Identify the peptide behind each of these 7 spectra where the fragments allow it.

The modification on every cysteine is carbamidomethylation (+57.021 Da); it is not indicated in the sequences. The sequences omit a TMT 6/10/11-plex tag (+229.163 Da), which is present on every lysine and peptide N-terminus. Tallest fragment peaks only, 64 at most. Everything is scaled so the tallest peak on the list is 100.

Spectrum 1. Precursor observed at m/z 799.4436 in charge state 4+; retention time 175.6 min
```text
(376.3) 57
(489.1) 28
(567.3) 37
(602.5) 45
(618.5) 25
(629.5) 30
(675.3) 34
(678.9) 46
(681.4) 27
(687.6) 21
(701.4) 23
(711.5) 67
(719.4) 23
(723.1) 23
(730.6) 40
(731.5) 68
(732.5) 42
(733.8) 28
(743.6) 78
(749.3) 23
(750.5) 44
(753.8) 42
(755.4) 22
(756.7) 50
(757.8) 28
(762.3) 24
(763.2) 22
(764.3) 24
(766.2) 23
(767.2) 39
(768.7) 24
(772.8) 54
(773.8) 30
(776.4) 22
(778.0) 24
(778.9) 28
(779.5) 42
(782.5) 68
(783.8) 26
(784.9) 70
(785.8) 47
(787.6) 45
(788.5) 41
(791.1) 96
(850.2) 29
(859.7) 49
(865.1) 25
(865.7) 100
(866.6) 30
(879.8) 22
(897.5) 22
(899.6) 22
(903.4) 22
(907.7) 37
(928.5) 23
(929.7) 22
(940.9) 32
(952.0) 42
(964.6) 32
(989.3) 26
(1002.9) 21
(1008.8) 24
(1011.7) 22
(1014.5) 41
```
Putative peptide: ISTSLPVLDLIDAIQPGSINYDLLK and a calcium ion in place of two protons (+37.947 Da), position not fixed by the fragments
Certainty: low
Neutral mass: 3193.745 Da
Identified fragments: 376.3 -> y1, 602.5 -> y3, 755.4 -> y4, 850.2 -> y13++, 907.7 -> y14++, 618.5 -> b4, 731.5 -> b5, 749.3 -> b12++, 784.9 -> b13++, 732.5 -> b5 M+1

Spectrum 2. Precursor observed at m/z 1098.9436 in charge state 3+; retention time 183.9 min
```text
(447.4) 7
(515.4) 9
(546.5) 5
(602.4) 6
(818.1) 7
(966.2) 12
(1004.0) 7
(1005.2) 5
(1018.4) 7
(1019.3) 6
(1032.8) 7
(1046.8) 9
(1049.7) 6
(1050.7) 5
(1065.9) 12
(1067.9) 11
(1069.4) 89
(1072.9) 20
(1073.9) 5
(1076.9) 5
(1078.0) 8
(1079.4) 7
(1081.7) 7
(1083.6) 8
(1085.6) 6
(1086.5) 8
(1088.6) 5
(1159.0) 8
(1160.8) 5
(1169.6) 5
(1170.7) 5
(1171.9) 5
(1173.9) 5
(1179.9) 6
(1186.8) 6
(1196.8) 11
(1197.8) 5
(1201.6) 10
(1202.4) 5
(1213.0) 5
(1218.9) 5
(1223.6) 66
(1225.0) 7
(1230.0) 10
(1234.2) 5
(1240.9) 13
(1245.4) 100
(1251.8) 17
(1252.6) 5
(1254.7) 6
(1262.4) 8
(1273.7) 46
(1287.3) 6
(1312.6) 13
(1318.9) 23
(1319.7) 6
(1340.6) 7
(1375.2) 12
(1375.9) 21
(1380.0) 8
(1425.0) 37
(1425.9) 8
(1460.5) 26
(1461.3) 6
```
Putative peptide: LQ(+0.98)VEHPVTECITGLDLVQEMILVAK
Certainty: very low
Neutral mass: 3293.809 Da
Identified fragments: 447.4 -> y2, 546.5 -> y3, 1032.8 -> y7, 1160.8 -> y8, 1230.0 -> y20++, 1067.9 -> b17++, 1196.8 -> b19++, 1262.4 -> b20++, 1318.9 -> b21++, 1375.2 -> b22++, 1425.0 -> b23++, 1460.5 -> b24++

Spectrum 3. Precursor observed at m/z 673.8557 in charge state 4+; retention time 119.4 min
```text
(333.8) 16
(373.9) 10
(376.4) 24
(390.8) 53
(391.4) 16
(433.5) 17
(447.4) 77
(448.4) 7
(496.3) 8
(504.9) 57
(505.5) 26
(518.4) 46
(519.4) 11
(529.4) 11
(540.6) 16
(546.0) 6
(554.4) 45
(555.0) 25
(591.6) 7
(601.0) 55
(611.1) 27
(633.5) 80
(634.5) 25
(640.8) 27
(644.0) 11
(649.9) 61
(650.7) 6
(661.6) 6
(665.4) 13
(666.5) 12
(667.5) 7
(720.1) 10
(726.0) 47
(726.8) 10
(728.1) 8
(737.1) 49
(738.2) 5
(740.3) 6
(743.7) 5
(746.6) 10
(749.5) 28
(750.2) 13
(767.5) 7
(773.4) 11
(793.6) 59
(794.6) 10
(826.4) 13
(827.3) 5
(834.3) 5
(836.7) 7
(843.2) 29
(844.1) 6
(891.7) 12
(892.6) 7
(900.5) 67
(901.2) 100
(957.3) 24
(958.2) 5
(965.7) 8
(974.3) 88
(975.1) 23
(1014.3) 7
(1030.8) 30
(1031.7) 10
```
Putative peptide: LGEHNINVLEGNEQFVNSAK + a sodium ion in place of a proton (+21.982 Da) (site open)
Certainty: high
Neutral mass: 2691.394 Da
Identified fragments: 376.4 -> y1, 633.5 -> y9++, 737.1 -> y11++, 793.6 -> y12++, 957.3 -> y15++, 529.4 -> b3, 333.8 -> b4++, 390.8 -> b5++, 447.4 -> y2 or b6++

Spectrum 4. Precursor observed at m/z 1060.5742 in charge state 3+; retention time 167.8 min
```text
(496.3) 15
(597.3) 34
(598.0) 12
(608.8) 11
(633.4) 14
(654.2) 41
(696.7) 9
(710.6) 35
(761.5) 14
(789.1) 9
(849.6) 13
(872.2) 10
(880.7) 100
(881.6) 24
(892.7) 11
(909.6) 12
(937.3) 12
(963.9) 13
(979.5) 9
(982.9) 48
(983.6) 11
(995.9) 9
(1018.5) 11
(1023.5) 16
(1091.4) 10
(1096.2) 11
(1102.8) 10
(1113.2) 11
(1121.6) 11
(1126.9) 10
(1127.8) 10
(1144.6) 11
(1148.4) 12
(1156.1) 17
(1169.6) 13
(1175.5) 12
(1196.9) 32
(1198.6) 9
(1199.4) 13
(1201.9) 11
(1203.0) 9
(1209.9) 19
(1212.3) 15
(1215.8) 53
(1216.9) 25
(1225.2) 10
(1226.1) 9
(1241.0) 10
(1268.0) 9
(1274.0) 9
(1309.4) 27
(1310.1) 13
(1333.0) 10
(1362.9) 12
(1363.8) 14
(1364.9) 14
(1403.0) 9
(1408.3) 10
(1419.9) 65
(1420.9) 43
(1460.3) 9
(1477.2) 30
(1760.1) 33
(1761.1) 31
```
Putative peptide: HEPVGVCGQIIPWN(+0.98)FPLLMQAWK
Certainty: low
Other candidates: HEPVGVCGQ(+0.98)IIPWNFPLLMQAWK [very low]; HEPVGVCGQIIPWNFPLLMQAWK via the M+1 peak [very low]
Neutral mass: 3178.701 Da
Identified fragments under the best match: 633.4 -> y3, 761.5 -> y4, 892.7 -> y5, 1215.8 -> y8, 1362.9 -> y9, 880.7 -> y12++, 496.3 -> b2, 597.3 -> b9++, 654.2 -> b10++, 1419.9 -> b11, 710.6 -> b11++, 909.6 -> b14++, 982.9 -> b15++, 1144.6 -> b18++, 1310.1 -> b21++, 1403.0 -> b22++, 1216.9 -> y8 M+1, 1420.9 -> b11 M+1

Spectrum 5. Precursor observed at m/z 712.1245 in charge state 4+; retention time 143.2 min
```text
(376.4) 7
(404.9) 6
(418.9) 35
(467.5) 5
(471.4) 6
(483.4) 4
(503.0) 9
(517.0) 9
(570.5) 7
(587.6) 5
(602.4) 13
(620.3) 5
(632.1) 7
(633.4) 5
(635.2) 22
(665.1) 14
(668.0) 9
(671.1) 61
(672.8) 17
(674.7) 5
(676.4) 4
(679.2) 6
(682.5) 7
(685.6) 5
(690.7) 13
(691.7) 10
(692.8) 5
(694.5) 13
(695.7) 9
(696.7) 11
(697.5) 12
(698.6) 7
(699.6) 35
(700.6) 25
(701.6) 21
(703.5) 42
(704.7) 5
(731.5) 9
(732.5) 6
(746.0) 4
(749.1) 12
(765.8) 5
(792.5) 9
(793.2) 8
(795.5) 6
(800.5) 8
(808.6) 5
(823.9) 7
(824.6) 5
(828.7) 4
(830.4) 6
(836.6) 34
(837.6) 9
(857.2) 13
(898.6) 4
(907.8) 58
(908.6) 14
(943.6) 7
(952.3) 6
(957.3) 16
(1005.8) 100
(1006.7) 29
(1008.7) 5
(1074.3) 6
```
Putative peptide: LQVEHPVTEMITGTDLVEWQLR plus a sodium ion in place of a proton (+21.982 Da), site not determined
Certainty: high
Neutral mass: 2844.469 Da
Identified fragments: 602.4 -> y4, 731.5 -> y5, 830.4 -> y6, 943.6 -> y7, 857.2 -> y14++, 907.8 -> y15++, 957.3 -> y16++, 1005.8 -> y17++, 1074.3 -> y18++, 471.4 -> b2, 570.5 -> b3, 699.6 -> b4, 836.6 -> b5, 418.9 -> b5++, 517.0 -> b7++, 697.5 -> b10++, 952.3 -> b15++, 1008.7 -> b16++, 682.5 -> b4-NH3, 792.5 -> y13++ or y20+++, 837.6 -> b5 M+1

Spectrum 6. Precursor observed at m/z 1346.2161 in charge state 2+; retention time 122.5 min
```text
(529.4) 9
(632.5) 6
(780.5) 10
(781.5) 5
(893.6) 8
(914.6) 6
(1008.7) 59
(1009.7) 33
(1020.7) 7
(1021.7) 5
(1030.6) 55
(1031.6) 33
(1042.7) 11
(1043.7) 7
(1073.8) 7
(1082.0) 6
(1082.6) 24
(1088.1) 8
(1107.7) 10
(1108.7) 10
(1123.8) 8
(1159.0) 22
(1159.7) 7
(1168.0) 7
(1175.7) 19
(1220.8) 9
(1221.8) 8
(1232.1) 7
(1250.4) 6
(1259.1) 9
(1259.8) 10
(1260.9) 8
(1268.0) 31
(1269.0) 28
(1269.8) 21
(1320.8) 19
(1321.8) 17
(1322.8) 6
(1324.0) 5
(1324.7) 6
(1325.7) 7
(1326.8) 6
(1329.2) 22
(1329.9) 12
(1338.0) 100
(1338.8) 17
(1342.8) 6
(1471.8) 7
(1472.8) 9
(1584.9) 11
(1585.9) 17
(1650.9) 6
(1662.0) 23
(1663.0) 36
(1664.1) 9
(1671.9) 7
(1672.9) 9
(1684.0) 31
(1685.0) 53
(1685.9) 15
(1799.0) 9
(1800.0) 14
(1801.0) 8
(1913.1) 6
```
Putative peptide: LGEHNIDVLEGNEQFINAAK, carrying a sodium ion in place of a proton (+21.982 Da) at an undetermined site
Certainty: high
Neutral mass: 2690.418 Da
Identified fragments: 632.5 -> y4, 1020.7 -> y7, 1320.8 -> y10, 1471.8 -> y11, 1584.9 -> y12, 1684.0 -> y13, 1799.0 -> y14, 1082.0 -> y17++, 529.4 -> b3, 780.5 -> b5, 893.6 -> b6, 1008.7 -> b7, 1107.7 -> b8, 1220.8 -> b9, 1671.9 -> b13, 1800.0 -> b14, 1030.6 -> b16++, 781.5 -> b5 M+1, 1009.7 -> b7 M+1, 1021.7 -> y7 M+1, 1221.8 -> b9 M+1, 1321.8 -> y10 M+1, 1801.0 -> b14 M+1

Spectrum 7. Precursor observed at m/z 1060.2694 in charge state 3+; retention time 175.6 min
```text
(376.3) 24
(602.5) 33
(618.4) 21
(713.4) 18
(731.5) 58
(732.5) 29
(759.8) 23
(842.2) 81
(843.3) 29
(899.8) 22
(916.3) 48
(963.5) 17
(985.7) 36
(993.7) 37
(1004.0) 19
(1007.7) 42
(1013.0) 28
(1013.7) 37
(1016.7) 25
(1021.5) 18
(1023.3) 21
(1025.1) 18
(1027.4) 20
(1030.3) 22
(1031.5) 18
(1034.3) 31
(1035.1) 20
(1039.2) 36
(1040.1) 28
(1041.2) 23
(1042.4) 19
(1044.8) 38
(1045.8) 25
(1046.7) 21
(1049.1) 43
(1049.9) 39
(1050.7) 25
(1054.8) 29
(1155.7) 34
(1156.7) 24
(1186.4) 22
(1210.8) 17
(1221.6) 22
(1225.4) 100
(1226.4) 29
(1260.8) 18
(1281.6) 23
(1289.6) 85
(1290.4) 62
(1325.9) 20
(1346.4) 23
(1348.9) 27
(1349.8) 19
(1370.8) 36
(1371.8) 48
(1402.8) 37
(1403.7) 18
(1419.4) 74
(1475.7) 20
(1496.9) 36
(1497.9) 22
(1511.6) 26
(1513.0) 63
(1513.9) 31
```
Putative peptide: ISTSLPVLDLIDAIQPGSINYDLLK with a sodium ion in place of a proton (+21.982 Da) (unlocalised)
Certainty: low
Neutral mass: 3177.786 Da
Identified fragments: 376.3 -> y1, 602.5 -> y3, 1016.7 -> y6, 1370.8 -> y10, 842.2 -> y13++, 899.8 -> y14++, 1013.0 -> y16++, 1281.6 -> y21++, 618.4 -> b4, 731.5 -> b5, 1155.7 -> b9, 1496.9 -> b12, 1289.6 -> b22++, 732.5 -> b5 M+1, 1156.7 -> b9 M+1, 1497.9 -> b12 M+1

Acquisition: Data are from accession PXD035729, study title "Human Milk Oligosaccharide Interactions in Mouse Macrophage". Sample species: Mus musculus. Digest: trypsin. The technique used to fragment the peptides was CID. Expect fragment mass errors of up to 0.5 m/z.